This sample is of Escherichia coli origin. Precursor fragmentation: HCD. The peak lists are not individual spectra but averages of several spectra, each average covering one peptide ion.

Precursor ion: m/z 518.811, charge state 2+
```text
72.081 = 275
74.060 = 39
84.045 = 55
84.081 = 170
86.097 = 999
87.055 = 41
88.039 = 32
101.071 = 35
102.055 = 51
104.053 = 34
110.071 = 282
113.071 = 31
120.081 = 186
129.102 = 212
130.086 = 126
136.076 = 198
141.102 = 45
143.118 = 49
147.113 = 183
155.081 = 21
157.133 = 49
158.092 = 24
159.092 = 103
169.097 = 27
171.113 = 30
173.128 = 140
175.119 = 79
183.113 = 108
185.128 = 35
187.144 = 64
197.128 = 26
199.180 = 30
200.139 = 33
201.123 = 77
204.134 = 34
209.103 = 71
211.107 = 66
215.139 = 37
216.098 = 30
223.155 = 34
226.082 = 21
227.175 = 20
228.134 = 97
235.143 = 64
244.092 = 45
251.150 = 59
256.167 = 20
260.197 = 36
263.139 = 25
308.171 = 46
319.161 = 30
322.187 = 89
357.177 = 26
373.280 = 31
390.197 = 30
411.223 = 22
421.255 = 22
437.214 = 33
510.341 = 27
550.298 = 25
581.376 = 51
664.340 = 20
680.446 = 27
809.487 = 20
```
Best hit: LNEVAHLLK [99%]
Formula: C47H81N13O13; Calculated monoisotopic mass: 1035.6077 Da; Matched intensity: 67%; Order taken from the database: L1-N2
Interpreted peaks:
72.081 imm V
84.045 imm E-H2O
84.081 imm K-NH3
86.097 imm L/I
87.055 imm N
102.055 imm E
110.071 imm H
129.102 y(1)-H2O
130.086 y(1)-NH3
143.118 int. VA-CO
147.113 y(1)
171.113 int. VA
199.180 int. LL-CO
200.139 a(2)
209.103 int. AH
211.107 b(2)-NH3
216.098 int. NE-CO
223.155 int. HL-CO
226.082 int. NE-H2O
227.175 int. LL
228.134 b(2)
244.092 int. NE
251.150 int. HL
260.197 y(2)
308.171 int. VAH
322.187 int. AHL
357.177 b(3)
373.280 y(3)
421.255 int. VAHL
437.214 int. EVAH
510.341 y(4)
581.376 y(5)
664.340 b(6)
680.446 y(6)
809.487 y(7)